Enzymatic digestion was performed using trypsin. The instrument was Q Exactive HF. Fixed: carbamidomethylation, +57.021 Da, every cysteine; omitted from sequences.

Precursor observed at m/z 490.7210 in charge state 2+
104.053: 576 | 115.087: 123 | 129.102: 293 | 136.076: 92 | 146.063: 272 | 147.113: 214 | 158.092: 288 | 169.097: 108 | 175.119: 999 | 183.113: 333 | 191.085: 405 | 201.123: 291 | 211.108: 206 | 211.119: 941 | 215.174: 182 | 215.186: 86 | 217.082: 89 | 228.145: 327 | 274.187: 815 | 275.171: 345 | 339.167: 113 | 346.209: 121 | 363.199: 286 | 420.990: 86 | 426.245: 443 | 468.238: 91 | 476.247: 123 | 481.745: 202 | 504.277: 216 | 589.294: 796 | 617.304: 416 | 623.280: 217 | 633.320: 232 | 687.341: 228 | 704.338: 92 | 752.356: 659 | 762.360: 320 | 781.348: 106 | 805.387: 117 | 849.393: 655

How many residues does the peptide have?
It has 10 residues.

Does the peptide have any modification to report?
No, none to report.

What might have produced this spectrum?
MSEESAAAGK [high]

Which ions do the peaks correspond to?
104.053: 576 M immonium | 115.087: 123 ? | 129.102: 293 y1-H2O | 136.076: 92 ? | 146.063: 272 ? | 147.113: 214 y1 | 158.092: 288 ? | 169.097: 108 ? | 175.119: 999 ? | 183.113: 333 ? | 191.085: 405 a2 | 201.123: 291 ? | 211.108: 206 ? | 211.119: 941 ? | 215.174: 182 ? | 215.186: 86 ? | 217.082: 89 ? | 228.145: 327 ? | 274.187: 815 ? | 275.171: 345 y3 | 339.167: 113 ? | 346.209: 121 y4 | 363.199: 286 ? | 420.990: 86 ? | 426.245: 443 ? | 468.238: 91 ? | 476.247: 123 ? | 481.745: 202 ? | 504.277: 216 y6 | 589.294: 796 ? | 617.304: 416 ? | 623.280: 217 ? | 633.320: 232 y7 | 687.341: 228 ? | 704.338: 92 ? | 752.356: 659 ? | 762.360: 320 y8 | 781.348: 106 ? | 805.387: 117 ? | 849.393: 655 y9

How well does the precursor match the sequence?
The m/z should be 490.7213 in theory, so the error is -0.6 ppm.

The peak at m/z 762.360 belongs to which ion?
The peak at m/z 762.360 is the ion y8, which here means the last 8 residues (EESAAAGK), charge 1+.